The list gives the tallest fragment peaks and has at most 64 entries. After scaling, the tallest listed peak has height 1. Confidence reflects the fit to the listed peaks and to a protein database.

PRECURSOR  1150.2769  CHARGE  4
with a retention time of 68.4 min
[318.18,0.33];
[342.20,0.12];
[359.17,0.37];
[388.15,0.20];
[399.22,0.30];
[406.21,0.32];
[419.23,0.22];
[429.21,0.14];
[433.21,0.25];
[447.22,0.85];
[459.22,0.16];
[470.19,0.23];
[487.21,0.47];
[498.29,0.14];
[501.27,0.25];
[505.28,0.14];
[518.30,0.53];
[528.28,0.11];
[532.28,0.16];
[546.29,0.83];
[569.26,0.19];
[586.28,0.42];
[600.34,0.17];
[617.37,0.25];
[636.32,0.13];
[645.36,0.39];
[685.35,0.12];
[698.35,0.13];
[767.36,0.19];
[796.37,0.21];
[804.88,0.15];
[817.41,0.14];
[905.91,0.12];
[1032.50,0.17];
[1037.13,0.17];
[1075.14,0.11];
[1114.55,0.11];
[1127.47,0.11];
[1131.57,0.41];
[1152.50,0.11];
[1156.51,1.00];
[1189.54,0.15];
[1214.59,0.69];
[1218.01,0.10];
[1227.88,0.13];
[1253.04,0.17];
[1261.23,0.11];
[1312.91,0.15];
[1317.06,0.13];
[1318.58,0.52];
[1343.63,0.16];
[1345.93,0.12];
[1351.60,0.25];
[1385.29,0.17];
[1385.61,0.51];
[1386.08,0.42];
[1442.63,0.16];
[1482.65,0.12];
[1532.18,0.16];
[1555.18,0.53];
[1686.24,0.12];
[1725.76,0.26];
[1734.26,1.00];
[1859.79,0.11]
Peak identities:
y_3: 406.21
y_4: 505.28
y_5: 636.32
y_6: 767.36
y_10: 1214.59
y_11: 1343.63
y_13 2+: 804.88
y_15 2+: 905.91
y_21 2+: 1253.04
y_22 2+: 1317.06
y_23 2+: 1385.61
y_26 2+: 1555.18
y_26 3+: 1037.13
y_27 3+: 1075.14
y_29 2+: 1734.26
y_29 3+: 1156.51
y_30 3+: 1189.54
y_32 3+: 1261.23
y_34 3+: 1318.58
y_35 3+: 1351.60
b_3: 318.18
b_4: 447.22
b_5: 546.29
b_6: 645.36
b_8: 817.41
b_10: 1032.50
b_11: 1131.57
y_13-NH3 2+: 796.37
y_29-NH3 2+: 1725.76
b_4-H2O: 429.21
b_5-H2O: 528.28
b_11-NH3: 1114.55
a_4: 419.23
a_5: 518.30
a_6: 617.37
internal IEV: 342.20
internal PFN: 359.17
internal GDTN: 388.15
internal GIEV: 399.22
internal PFNPEI: 698.35
Peptide: FGIEVVGDTNVPFNPEIHQAMTMMESDQHEPNHVMMVMQK (0.99)
PTMs: none | Precursor mass error: +2.6 ppm | Matched intensity: 73% | Source protein: Protein GrpE (grpE, Q7N1U7) | Protein positions: 136-175 | Observed mass: 4597.078 Da | Stretches of unproven order: F1-I3, G7-D8, T9-N10, P12-F13, P15-I17, A20-E25, S26-D27, Q28-H29, P31-V34, M38-K40

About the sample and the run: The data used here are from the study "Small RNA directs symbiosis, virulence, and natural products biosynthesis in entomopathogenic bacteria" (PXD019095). The sample was sourced from Photorhabdus laumondii. Protease used: trypsin. Mass spectrometer used: Q Exactive.